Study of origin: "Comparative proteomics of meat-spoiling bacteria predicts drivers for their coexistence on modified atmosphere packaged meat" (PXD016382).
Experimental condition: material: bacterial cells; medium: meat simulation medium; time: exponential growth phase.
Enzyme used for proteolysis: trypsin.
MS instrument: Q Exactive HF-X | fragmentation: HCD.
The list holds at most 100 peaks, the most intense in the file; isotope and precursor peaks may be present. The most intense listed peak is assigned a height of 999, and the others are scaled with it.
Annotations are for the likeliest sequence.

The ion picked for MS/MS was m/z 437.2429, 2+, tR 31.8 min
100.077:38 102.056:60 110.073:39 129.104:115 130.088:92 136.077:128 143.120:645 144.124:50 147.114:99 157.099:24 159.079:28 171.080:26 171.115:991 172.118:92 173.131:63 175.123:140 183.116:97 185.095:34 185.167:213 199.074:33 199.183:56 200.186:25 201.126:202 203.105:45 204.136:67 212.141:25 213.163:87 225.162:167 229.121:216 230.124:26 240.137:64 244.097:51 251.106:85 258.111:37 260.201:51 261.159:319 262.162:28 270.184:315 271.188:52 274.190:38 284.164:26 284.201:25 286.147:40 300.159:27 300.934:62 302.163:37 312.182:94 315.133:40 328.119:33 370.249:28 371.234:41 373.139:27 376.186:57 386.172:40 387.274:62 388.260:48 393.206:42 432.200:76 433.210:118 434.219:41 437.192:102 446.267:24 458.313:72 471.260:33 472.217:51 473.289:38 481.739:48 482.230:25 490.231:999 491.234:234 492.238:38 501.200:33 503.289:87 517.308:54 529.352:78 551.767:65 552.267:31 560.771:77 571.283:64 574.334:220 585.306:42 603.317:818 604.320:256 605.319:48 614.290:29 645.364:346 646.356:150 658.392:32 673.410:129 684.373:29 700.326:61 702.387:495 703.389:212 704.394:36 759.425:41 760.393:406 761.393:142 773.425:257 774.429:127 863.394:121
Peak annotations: y1 +K 147.114, y2 +L 260.201, y3 +Q 388.260, y4 +D 503.289, y6 +AA 645.364, y7 +D 760.393, b2 +ID 229.121, b3 +A 300.159, b6 +ADQ 614.290, y1-H2O 129.104, y1-NH3 130.088, y3-H2O 370.249, y3-NH3 371.234, a2 201.126, b2 M+1 230.124, y7 M+1 761.393
Top hit: IDAADQLK, high, 99%
Modified residues: none
Elemental formula: C37H64N10O14
Error: +12.5 ppm
Bond coverage: 7 of 7
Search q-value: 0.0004
Neutral mass: 872.471 Da
Probably co-isolated: VAVLGGDGGK, 2+, precursor 436.75. Ions: b2 171.115, y2 204.136, y3 261.159, b3 270.184, y4 376.186, y5 433.210, y6 490.231, y7 603.317, y8 702.387, y9 773.425